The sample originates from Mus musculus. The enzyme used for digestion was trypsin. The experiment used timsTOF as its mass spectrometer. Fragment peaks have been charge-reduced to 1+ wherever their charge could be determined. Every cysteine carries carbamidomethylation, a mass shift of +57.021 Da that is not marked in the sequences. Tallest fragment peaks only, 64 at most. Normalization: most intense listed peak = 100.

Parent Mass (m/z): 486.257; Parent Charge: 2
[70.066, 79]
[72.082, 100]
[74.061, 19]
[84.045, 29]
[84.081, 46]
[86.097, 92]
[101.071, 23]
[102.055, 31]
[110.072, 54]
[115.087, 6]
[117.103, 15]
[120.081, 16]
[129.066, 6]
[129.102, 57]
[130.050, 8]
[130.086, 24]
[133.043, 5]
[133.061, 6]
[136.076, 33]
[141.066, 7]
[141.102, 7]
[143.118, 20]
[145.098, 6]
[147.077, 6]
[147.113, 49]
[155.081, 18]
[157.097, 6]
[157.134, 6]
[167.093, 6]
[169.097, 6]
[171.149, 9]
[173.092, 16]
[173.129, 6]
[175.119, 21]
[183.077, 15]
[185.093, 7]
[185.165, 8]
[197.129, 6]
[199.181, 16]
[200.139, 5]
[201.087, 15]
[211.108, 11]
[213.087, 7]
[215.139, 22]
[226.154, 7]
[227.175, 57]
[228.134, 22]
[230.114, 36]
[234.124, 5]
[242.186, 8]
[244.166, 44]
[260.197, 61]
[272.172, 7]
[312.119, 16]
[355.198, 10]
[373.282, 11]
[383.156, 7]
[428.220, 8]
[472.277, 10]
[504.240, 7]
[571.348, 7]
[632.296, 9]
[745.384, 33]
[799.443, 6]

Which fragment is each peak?
72.082 immonium V; 70.066 immonium P; 129.102 y1-H2O; 147.113 y1; 84.081 immonium K-NH3; 244.166 y2; 102.055 a1; 84.045 immonium E-H2O; 130.086 y1-NH3; 173.092 a2; 312.119 b3-H2O; 183.077 b2-H2O; 201.087 b2; 355.198 y3-H2O; 472.277 y4; 571.348 y5; 383.156 b4-H2O; 226.154 y2-H2O

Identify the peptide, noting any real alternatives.
EAEAVVEPK
ID confidence: almost certain

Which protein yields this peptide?
Peptidyl-glycine alpha-amidating monooxygenase (Pam, P97467), residues 835 to 843.

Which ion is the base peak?
The identity of the m/z 72.082 peak is immonium V: the immonium ion of valine.